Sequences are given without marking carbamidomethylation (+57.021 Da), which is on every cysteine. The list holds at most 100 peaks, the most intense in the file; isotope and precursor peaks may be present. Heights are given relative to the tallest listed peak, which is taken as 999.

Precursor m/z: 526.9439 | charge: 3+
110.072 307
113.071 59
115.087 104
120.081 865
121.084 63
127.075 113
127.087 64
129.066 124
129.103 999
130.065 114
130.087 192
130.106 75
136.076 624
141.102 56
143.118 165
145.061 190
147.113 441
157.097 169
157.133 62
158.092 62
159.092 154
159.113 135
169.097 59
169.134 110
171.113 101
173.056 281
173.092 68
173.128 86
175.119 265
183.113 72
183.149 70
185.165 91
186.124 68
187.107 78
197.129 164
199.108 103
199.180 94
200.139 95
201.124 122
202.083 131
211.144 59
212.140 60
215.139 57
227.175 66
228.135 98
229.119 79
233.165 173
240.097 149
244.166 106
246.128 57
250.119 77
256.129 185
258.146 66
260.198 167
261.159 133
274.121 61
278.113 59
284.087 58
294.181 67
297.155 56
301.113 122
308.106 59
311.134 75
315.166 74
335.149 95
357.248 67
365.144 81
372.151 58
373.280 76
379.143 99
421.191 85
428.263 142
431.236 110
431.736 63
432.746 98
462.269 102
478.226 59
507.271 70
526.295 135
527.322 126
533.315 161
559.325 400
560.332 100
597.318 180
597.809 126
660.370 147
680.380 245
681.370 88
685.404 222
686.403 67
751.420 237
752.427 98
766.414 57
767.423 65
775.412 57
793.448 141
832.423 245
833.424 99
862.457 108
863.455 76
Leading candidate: GVISNYIGDTPPAFK
Match probability: 0.99
Modified residues: none
Monoisotopic mass: 1577.8090 Da
Precursor error: +0.6 ppm
Share of listed intensity explained: 36%
Bonds covered: 8 of 14
Protein's organism: Tenebrio molitor
Observed mass: 1577.810 Da
Fragment matches: y1 = 147.11 | y2 = 294.18 | y3^2 = 183.11 | y4 = 462.27 | y5 = 559.33 | y6 = 660.37 | y8 = 832.42 | b2 = 157.10 | y1-NH3 = 130.09 | a2 = 129.10 | int ISN-H2O = 297.16 | int ISN = 315.17 | int SNY = 365.14 | int ISNY = 478.23 | immonium F = 120.08 | immonium Y = 136.08 | immonium F M+1 = 121.08 | a2 M+1 = 130.11 | y5 M+1 = 560.33 | y8 M+1 = 833.42

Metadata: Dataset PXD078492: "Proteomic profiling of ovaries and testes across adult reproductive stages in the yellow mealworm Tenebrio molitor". Source organism: Tenebrio molitor. Sample conditions: material: ovary; time: 1 days post-eclosion. The peptides result from digestion with trypsin. Recorded with HCD fragmentation (instrument: Q Exactive HF).